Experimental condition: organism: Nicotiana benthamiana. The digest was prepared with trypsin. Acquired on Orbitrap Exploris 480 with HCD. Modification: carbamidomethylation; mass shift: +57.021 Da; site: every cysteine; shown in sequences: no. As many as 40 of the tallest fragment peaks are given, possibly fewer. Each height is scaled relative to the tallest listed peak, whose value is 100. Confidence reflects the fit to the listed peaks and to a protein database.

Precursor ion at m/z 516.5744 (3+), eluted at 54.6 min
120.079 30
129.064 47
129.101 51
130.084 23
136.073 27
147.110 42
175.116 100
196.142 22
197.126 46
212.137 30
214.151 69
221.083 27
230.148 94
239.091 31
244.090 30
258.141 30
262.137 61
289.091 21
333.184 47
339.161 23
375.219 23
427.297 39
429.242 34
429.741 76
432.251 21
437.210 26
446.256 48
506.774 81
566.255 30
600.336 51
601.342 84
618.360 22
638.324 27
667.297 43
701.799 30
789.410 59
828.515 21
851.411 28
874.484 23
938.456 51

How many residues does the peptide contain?
Residues: 14.

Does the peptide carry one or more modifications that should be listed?
No modification to report.

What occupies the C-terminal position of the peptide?
Arginine (R).

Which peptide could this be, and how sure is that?
AGQESHSAITEFDR - 0.99

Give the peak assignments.
y1 at 175.116 | y3 at 437.210 | y4 at 566.255 | y5 at 667.297 | y7 at 851.411 | y8 at 938.456 | b2 at 129.064 | y12-NH3++ at 701.799 | immonium F at 120.079

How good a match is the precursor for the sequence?
With a calculated m/z of 516.5743, the error comes to +0.1 ppm.